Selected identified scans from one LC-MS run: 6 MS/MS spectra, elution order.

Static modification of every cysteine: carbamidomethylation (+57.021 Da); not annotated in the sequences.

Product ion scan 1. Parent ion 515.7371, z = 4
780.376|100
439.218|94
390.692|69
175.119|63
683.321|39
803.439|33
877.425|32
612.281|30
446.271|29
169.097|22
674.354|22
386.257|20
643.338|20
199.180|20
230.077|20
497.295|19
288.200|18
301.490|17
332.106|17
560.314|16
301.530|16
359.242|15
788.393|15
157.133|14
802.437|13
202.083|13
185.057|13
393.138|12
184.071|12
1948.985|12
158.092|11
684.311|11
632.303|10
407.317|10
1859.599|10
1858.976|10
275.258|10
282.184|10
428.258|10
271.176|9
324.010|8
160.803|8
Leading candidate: NDYGSKDFGGAAPPAGENHR
Confidence: 0.90
Calculated mass: 2058.9144 Da
Cleavages seen: 7 of 19
Identified fragments: 158.092: y(1)-17 | 169.097: internal AP | 175.119: y(1) | 202.083: a(2) | 230.077: b(2) | 390.692: y(7)^2 | 393.138: b(3) | 439.218: y(8)^2 | 612.281: y(5) | 632.303: y(13)-17^2 | 683.321: y(6) | 780.376: y(7) | 877.425: y(8)

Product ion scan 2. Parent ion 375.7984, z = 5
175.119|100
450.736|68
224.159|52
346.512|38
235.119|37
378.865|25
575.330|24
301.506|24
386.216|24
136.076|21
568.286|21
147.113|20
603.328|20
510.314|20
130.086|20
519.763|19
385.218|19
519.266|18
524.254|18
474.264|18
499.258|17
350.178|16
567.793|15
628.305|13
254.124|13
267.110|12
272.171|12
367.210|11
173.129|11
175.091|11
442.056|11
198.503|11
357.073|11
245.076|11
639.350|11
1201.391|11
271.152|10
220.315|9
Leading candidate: NRLDEIPHETANPGRR
Confidence: 0.99
Calculated mass: 1873.9507 Da
Cleavages seen: 9 of 15
Source protein: Insulinase family protein (OGH68_27900, A0ABY6IIH3)
Organism: Streptomyces peucetius
Identified fragments: 130.086: y(3)^3 | 175.119: y(1) | 235.119: internal PH | 245.076: internal DE | 254.124: b(2)-17 | 267.110: internal HE | 271.152: b(2) | 346.512: y(9)^3 | 367.210: b(3)-17 | 378.865: y(10)^3 | 385.218: internal RLD | 386.216: y(7)^2 | 450.736: y(8)^2 | 499.258: b(4) | 519.266: y(9)^2 | 567.793: y(10)^2 | 628.305: b(5)

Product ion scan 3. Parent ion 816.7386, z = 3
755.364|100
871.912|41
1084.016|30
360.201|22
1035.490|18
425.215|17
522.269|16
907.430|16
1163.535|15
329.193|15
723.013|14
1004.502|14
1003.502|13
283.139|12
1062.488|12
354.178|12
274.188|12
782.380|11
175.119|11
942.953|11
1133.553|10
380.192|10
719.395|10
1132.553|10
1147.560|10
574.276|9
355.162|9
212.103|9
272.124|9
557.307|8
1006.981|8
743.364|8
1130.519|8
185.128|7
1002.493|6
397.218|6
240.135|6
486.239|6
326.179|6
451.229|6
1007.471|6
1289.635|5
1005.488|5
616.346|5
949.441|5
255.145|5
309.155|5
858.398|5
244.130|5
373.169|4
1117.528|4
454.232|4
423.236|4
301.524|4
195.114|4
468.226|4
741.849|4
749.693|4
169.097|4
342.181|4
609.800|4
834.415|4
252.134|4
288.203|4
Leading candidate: IAPPGGAAAPYYTAPSEDFSRPGR
Confidence: 0.99
Calculated mass: 2447.1870 Da
Cleavages seen: 14 of 23
Identified fragments: 175.119: y(1) | 185.128: b(2) | 212.103: internal PGG | 240.135: internal AAP | 252.134: internal PPG | 283.139: internal PGGA | 309.155: internal PPGG | 329.193: y(3) | 354.178: internal PGGAA | 360.201: y(6)^2 | 380.192: internal PPGGA | 425.215: internal PGGAAA | 451.229: internal PPGGAA | 574.276: y(10)^2 | 609.800: y(11)^2 | 719.395: y(6) | 723.013: y(21)^3 | 741.849: y(13)^2 | 755.364: y(22)^3 | 834.415: y(7) | 871.912: y(15)^2 | 907.430: y(16)^2 | 942.953: y(17)^2 | 1006.981: y(19)^2 | 1035.490: y(20)^2 | 1084.016: y(21)^2 | 1130.519: y(10)-17 | 1132.553: y(22)^2 | 1147.560: y(10)

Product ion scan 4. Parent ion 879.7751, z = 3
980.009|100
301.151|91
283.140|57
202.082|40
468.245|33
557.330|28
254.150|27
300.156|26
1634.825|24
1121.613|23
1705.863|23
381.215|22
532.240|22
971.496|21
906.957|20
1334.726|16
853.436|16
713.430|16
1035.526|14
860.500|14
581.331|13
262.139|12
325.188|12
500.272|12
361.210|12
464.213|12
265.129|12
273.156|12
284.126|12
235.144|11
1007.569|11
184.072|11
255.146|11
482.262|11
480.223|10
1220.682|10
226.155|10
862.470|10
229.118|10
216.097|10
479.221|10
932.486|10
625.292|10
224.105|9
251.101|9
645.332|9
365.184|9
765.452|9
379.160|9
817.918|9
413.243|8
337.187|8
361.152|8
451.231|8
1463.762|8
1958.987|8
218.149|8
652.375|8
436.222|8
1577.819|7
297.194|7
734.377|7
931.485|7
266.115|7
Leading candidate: NSVYSQPGVAGNENVNFFRPVVDK
Confidence: 0.99
Calculated mass: 2636.2983 Da
Cleavages seen: 18 of 23
Identified fragments: 184.072: b(2)-18 | 202.082: b(2) | 216.097: internal SQ | 251.101: internal YS | 254.150: internal PGV | 262.139: y(2) | 273.156: a(3) | 283.140: b(3)-18 | 284.126: b(3)-17 | 301.151: b(3) | 325.188: internal PGVA | 361.152: internal YSQ-18 | 361.210: y(3) | 379.160: internal YSQ | 436.222: a(4) | 464.213: b(4) | 557.330: y(5) | 713.430: y(6) | 817.918: y(14)^2 | 853.436: y(15)^2 | 860.500: y(7) | 931.485: y(17)^2 | 971.496: y(18)-17^2 | 980.009: y(18)^2 | 1007.569: y(8) | 1035.526: y(19)-17^2 | 1121.613: y(9) | 1220.682: y(10) | 1334.726: y(11) | 1463.762: y(12) | 1577.819: y(13) | 1634.825: y(14) | 1705.863: y(15) | 1958.987: y(18)

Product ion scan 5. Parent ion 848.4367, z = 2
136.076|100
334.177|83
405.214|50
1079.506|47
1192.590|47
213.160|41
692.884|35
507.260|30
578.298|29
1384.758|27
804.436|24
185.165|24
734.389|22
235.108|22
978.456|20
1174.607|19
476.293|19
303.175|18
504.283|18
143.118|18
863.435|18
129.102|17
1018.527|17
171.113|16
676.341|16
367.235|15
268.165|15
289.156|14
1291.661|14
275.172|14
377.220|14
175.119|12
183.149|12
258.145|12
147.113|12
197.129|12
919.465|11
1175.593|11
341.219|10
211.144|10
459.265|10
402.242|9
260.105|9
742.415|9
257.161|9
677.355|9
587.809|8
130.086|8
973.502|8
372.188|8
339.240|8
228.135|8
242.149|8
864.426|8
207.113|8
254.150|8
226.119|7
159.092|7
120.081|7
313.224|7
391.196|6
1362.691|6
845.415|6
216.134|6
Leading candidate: GLYAVLTDEGVATMQK
Confidence: 0.99
Calculated mass: 1694.8549 Da
Cleavages seen: 12 of 15
Identified fragments: 129.102: y(1)-18 | 130.086: y(1)-17 | 136.076: imm(Y) | 143.118: a(2) | 147.113: y(1) | 171.113: b(2) | 185.165: internal VL-28 | 207.113: internal YA-28 | 213.160: internal VL | 228.135: internal GVA | 235.108: internal YA | 257.161: y(2)-18 | 258.145: y(2)-17 | 260.105: internal MQ | 275.172: y(2) | 334.177: b(3) | 377.220: a(4) | 405.214: b(4) | 504.283: b(5) | 507.260: y(4) | 578.298: y(5) | 734.389: y(7) | 845.415: y(8)-18 | 863.435: y(8) | 978.456: y(9) | 1079.506: y(10) | 1192.590: y(11) | 1291.661: y(12) | 1362.691: y(13)

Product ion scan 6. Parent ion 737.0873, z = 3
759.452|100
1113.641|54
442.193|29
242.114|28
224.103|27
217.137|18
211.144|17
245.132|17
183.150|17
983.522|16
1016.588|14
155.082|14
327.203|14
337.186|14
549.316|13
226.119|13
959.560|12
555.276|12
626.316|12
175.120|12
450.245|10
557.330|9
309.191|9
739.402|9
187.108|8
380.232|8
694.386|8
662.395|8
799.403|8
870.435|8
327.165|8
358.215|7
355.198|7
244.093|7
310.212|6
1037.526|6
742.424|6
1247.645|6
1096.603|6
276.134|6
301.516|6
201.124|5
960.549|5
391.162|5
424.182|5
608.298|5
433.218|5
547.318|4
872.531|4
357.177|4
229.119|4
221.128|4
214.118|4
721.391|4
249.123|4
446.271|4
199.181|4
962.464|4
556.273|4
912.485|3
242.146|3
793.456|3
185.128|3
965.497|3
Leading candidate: MLLPQTDIALPGSLPLVFQR
Confidence: 0.99
Calculated mass: 2208.2340 Da
Cleavages seen: 14 of 19
Identified fragments: 155.082: internal PG | 175.120: y(1) | 183.150: internal LP-28 | 185.128: internal IA | 201.124: internal SL | 211.144: internal LP | 217.137: a(2) | 224.103: internal PGS-18 | 226.119: internal PQ | 229.119: internal DI | 242.114: internal PGS | 245.132: b(2) | 276.134: internal FQ | 310.212: internal PLV | 327.165: internal PQT | 355.198: internal LPGS | 358.215: b(3) | 380.232: y(6)^2 | 433.218: y(3)-17 | 442.193: internal PQTD | 450.245: y(3) | 549.316: y(4) | 555.276: internal PQTDI | 557.330: y(10)^2 | 626.316: internal PQTDIA | 662.395: y(5) | 742.424: y(6)-17 | 759.452: y(6) | 799.403: b(7) | 872.531: y(7) | 912.485: b(8) | 959.560: y(8) | 983.522: b(9) | 1016.588: y(9) | 1096.603: b(10) | 1113.641: y(10)

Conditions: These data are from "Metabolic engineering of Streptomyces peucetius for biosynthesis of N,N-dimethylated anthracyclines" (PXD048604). The material is from Streptomyces peucetius subsp. caesius. Digestion enzyme: trypsin. Tandem mass spectra were obtained on Q Exactive HF by means of HCD fragmentation.